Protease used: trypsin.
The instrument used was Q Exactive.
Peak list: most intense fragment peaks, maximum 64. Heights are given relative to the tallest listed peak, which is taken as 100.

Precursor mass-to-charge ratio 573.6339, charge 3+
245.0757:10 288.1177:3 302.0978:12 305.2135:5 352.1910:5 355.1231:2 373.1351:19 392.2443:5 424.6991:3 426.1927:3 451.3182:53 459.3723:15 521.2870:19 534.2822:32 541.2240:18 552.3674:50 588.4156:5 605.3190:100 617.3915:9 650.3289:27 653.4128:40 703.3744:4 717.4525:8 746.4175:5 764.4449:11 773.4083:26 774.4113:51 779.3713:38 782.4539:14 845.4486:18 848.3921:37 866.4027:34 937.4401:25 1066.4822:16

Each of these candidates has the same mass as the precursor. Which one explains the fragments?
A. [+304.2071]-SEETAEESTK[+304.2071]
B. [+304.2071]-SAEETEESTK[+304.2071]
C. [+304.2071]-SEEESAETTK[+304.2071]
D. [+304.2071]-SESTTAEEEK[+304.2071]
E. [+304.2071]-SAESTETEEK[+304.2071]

C
b and y ions matched to peaks: 5 for A, 3 for B, 11 for C, 3 for D and 2 for E.

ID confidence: 0.99
Explained peaks: 451.32 (y1) | 552.37 (y2) | 653.41 (y3) | 779.37 (b4) | 848.39 (b5-H2O) | 866.40 (b5) | 650.33 (b3) | 937.44 (b6) | 521.29 (b2) | 1066.48 (b7) | 782.45 (y4) | 764.44 (y4-H2O) | 392.24 (b1) | 305.21 (cleaved tag) | 288.12 (int. ESA)